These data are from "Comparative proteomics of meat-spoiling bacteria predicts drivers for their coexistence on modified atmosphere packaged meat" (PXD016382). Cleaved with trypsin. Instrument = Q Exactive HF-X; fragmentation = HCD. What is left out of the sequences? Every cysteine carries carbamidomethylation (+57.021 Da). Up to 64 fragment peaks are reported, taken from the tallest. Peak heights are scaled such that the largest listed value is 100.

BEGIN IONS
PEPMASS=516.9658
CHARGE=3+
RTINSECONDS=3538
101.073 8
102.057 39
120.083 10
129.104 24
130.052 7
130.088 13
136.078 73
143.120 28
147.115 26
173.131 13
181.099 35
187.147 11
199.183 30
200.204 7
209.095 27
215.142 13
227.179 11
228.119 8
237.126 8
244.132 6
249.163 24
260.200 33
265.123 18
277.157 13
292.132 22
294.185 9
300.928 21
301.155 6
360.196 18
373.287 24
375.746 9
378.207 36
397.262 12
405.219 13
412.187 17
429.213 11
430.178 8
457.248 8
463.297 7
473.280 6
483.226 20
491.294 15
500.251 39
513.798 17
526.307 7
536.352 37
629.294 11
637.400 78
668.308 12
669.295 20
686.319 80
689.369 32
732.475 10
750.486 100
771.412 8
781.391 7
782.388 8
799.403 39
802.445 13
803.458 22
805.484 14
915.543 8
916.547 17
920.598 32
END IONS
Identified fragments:
y1 147.12
y2 260.20
y3 373.29
y3^2+ 187.15
y4 536.35
y5 637.40
y6 750.49
y6^2+ 375.75
y8 920.60
b2 244.13
b4 429.21
b5 500.25
b6 629.29
b7 686.32
b8 799.40
y1-H2O 129.10
y1-NH3 130.09
y6-H2O 732.48
b4-NH3 412.19
b5-NH3 483.23
b7-H2O 668.31
b7-NH3 669.30
b8-H2O 781.39
a8 771.41
IL-CO internal 199.18
LT internal 215.14
IL internal 227.18
TY-CO internal 237.13
YL-CO internal 249.16
TY internal 265.12
YL internal 277.16
LTY-H2O internal 360.20
LTY internal 378.21
ILTY internal 491.29
E immonium 102.06
Y immonium 136.08
Proposed peptides: {"KDANAEGILTYLLK": 0.99}
PTMs: none
Cleavages seen: 11 of 13
Source protein: DNA topoisomerase 4 subunit A (parC, A0AAW9JUK9)
Location: 307-320
Organism: Carnobacterium maltaromaticum
Measured neutral mass: 1547.876 Da
Stretches of unproven order: K1-D2, A3-N4
Likely interfering peptide: EPLYQLIYEHLK, charge 3, m/z 515.96; its peaks: y3 397.26, y4 526.31, y5 689.37, y7 915.54